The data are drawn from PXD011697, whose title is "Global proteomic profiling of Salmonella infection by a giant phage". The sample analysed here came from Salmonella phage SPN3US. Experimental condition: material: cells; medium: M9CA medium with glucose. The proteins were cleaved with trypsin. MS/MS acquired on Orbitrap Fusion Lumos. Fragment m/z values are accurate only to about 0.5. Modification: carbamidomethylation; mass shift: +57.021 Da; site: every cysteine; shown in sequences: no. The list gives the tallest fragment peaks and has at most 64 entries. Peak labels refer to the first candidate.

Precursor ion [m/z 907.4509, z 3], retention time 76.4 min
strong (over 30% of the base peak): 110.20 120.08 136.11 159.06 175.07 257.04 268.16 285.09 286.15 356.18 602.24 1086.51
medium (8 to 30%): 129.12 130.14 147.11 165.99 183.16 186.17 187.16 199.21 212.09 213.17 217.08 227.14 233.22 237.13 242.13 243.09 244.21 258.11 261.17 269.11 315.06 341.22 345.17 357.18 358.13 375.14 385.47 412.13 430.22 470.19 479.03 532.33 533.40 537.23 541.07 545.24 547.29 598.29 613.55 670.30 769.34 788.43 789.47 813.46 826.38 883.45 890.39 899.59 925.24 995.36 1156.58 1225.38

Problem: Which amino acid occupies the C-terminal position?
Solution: Arginine [R].

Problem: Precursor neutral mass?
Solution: The neutral mass is 2719.331 Da, from (m/z − 1.00728) × 3.

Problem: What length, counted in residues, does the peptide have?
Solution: 25 residues in total.

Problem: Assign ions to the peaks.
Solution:
110.20	immonium H
120.08	immonium F
159.06	immonium W
175.07	y1
257.04	a2
285.09	b2
356.18	b3
375.14	y3
470.19	y4-18
541.07	b5
545.24	y5
602.24	y6
670.30	b6
769.34	b7
788.43	y7
995.36	b9

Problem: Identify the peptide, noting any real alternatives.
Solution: FHAGQEVLLTGWGVGENHWGGLAER
Confidence: secure

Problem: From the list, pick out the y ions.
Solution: y1, y3, y5, y6 and y7.

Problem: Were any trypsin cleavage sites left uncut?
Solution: No missed cleavages.

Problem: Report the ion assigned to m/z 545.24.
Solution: The peak at m/z 545.24 belongs to y5, i.e. the last 5 residues (GLAER), charge 1+.

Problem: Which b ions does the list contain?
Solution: b2, b3, b5, b6, b7 and b9.